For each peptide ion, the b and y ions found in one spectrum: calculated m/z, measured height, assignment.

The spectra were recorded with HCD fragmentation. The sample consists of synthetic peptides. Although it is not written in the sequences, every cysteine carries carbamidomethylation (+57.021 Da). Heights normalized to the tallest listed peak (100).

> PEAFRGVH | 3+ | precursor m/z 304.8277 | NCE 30
156.0768 100 y1
227.1026 6 b2
255.1452 3 y2
308.1717 3 y5²⁺
312.1666 9 y3
343.6903 15 y6²⁺
408.2116 6 y7²⁺
468.2677 4 y4
615.3362 23 y5
686.3733 10 y6

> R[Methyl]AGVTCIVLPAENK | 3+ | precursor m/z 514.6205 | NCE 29
261.1557 9 y2
279.6477 17 y5²⁺
299.1826 2 b3
330.1683 3 b6²⁺
336.1898 5 y6²⁺
386.7104 11 b7²⁺
390.1983 4 y3
398.2510 7 b4
436.2446 5 b8²⁺
461.2354 6 y4
499.2987 9 b5
558.2882 100 y5
659.3293 57 b6
671.3723 48 y6
770.4407 30 y7
772.4134 52 b7
871.4818 30 b8
883.5247 7 y8
984.5659 3 b9

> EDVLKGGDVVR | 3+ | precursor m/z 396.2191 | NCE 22
175.1190 6 y1
187.1315 5 y3²⁺
244.6450 2 y4²⁺
245.0768 5 b2
273.1557 1 y5²⁺
274.1874 34 y2
301.6665 3 y6²⁺
365.7140 96 y7²⁺
373.2558 17 y3
422.2560 100 y8²⁺
471.7902 42 y9²⁺
488.2827 9 y4
529.3036 16 y10²⁺
545.3042 4 y5
602.3256 35 y6
730.4206 5 y7